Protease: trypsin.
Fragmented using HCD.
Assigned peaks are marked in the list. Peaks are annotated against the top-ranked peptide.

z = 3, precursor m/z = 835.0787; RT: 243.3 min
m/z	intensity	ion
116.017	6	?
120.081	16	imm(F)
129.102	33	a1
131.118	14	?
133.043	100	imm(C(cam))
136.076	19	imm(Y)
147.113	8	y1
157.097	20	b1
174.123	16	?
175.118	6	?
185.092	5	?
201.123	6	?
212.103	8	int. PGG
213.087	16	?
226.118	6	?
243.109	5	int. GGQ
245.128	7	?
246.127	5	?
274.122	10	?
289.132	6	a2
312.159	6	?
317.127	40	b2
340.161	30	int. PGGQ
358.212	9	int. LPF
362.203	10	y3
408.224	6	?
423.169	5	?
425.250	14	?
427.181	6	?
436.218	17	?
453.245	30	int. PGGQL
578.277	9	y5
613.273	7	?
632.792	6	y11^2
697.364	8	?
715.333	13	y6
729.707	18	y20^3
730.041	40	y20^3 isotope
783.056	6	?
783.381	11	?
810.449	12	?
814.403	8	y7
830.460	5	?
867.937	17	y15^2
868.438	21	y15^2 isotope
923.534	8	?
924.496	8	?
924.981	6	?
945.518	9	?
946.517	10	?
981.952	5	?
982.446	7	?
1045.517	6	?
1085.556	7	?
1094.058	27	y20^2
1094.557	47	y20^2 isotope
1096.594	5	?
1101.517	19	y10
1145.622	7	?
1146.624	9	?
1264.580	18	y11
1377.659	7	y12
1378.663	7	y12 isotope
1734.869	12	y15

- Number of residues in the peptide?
  22 amino acid residues.

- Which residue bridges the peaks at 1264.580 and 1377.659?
  The difference is 113.079, which corresponds to leucine or isoleucine (L/I), residue mass 113.084.

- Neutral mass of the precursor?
  Mass (neutral) 2502.214 Da, computed as (m/z − 1.00728) × 3.

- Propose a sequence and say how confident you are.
  [+43.0058]-LC[+57.0215]PGGQLPFLLYGTEVHTDTNK (confident)